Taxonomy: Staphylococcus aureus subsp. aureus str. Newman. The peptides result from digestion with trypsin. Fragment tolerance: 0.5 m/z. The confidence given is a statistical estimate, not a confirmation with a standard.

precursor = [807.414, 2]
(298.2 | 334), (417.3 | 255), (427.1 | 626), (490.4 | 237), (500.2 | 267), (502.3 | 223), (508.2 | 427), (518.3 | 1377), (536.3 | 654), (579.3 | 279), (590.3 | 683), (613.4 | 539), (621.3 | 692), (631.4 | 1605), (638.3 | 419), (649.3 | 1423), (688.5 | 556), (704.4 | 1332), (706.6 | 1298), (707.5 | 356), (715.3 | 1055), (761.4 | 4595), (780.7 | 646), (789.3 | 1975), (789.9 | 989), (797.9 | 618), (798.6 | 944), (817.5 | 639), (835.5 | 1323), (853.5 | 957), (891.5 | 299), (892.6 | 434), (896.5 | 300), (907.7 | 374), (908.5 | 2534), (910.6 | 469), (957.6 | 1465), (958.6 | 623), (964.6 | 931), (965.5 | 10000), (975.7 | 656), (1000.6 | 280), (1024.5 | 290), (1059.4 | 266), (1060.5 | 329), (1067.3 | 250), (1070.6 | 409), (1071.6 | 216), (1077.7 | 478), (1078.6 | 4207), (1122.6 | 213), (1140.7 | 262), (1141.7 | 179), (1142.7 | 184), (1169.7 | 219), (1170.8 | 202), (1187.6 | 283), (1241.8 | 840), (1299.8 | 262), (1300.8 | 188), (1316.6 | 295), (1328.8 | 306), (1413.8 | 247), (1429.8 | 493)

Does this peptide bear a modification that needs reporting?
Yes. Mods: a heavy SILAC label on R14.

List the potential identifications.
* ALTSYLGFGNYELR(+10), probability 0.99

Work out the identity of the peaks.
y2 = 298.2; y3 = 427.1; b5-H2O = 518.3; b5 = 536.3; y4 = 590.3; b6-H2O = 631.4; b6 = 649.3; b7-H2O = 688.5; y5 = 704.4; b7 or y12-H2O²⁺ = 706.6; y12²⁺ = 715.3; y6 = 761.4; precursor-H2O²⁺ = 798.6; b8-H2O = 835.5; b8 = 853.5; y7-NH3 = 891.5; b9-H2O = 892.6; y7 = 908.5; b9 = 910.6; y8 = 965.5; b10 = 1024.5; y9 = 1078.6; b11-H2O = 1169.7; b11-H2O M+1 = 1170.8; b11 = 1187.6; y10 = 1241.8; b12 = 1316.6